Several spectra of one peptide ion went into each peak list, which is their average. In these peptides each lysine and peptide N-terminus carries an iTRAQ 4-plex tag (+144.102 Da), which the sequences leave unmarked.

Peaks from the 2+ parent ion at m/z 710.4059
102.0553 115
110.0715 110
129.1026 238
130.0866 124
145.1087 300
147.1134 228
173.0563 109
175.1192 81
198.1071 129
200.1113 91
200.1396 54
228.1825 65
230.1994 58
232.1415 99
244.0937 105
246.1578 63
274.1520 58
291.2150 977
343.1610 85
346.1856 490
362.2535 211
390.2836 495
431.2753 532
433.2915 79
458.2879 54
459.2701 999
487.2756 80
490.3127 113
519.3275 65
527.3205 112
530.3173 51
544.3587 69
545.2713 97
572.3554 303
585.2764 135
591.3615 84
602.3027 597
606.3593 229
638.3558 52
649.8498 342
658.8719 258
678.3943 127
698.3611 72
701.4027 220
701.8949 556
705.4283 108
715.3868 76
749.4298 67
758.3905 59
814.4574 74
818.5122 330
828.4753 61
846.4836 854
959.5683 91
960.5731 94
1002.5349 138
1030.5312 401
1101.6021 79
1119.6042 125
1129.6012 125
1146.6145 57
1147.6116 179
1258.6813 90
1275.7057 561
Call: RGEDIVSEVK, probability 99%
Modified residues: only the fixed ones
Elemental formula: C55[13C]6H106N16[15N]2O20
Monoisotopic mass: 1418.7973 Da
Bond coverage: 8 of 9
Residues whose order the peaks leave open: G2-E3
Assignments: imm(E) at 102.0553 | whole tag at 145.1087 | y1 at 291.2150 | y2 at 390.2836 | b3 at 487.2756 | y3 at 519.3275 | b4-NH3 at 585.2764 | b4 at 602.3027 | y4 at 606.3593 | b5-NH3 at 698.3611 | precursor-H2O^2+ at 701.4027 | precursor-NH3^2+ at 701.8949 | y5 at 705.4283 | b5 at 715.3868 | b6 at 814.4574 | y6 at 818.5122 | a8 at 1002.5349 | b8 at 1030.5312 | y9-H2O at 1101.6021 | y9 at 1119.6042 | b9 at 1129.6012

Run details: Sample origin: Plasmodium falciparum. MS/MS fragmentation: HCD.